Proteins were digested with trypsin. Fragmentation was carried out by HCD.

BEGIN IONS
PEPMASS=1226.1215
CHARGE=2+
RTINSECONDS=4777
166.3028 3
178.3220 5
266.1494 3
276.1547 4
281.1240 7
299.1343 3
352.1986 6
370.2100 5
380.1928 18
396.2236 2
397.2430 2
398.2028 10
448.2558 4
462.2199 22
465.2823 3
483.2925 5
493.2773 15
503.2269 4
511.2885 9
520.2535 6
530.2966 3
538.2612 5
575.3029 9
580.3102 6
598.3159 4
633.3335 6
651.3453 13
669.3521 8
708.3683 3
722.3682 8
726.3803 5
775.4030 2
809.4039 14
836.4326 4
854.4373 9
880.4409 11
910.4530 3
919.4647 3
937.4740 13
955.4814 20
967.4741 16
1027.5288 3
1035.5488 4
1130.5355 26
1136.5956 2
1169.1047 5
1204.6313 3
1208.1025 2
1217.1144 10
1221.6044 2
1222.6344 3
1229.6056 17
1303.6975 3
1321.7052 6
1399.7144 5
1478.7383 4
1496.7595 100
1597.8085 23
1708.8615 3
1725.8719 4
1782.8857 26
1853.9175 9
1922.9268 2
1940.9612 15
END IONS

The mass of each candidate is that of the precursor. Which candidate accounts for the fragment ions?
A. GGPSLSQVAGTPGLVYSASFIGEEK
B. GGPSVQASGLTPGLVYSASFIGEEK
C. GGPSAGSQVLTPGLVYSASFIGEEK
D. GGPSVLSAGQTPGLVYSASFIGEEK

Choice D (GGPSVLSAGQTPGLVYSASFIGEEK). Counting the matched b and y ions gives 20 for A, 20 for B, 18 for C and 28 for D.

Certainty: 0.99
Identified fragments: y2+ (276.1547), y4+ (462.2199), y5+ (575.3029), y6+ (722.3682), y7+ (809.4039), y8+ (880.4409), y9+ (967.4741), y10+ (1130.5355), y11+ (1229.6056), y13+ (1399.7144), y14+ (1496.7595), y15+ (1597.8085), y16+ (1725.8719), y17+ (1782.8857), y18+ (1853.9175), y19+ (1940.9612), y20++ (1027.5288), y23++ (1169.1047), b4+ (299.1343), b5+ (398.2028), b6+ (511.2885), b7+ (598.3159), b8+ (669.3521), b9+ (726.3803), b10+ (854.4373), b11+ (955.4814), b14+ (1222.6344), b15+ (1321.7052), y14-H2O+ (1478.7383), y16-NH3+ (1708.8615), y19-H2O+ (1922.9268), b4-H2O+ (281.1240), b5-H2O+ (380.1928), b6-H2O+ (493.2773), b7-H2O+ (580.3102), b8-H2O+ (651.3453), b9-H2O+ (708.3683), b10-H2O+ (836.4326), b11-H2O+ (937.4740), b14-H2O+ (1204.6313), b15-H2O+ (1303.6975), a5+ (370.2100), a6+ (483.2925), prec-H2O++ (1217.1144), internal PSVL (397.2430), internal PGLVY (530.2966)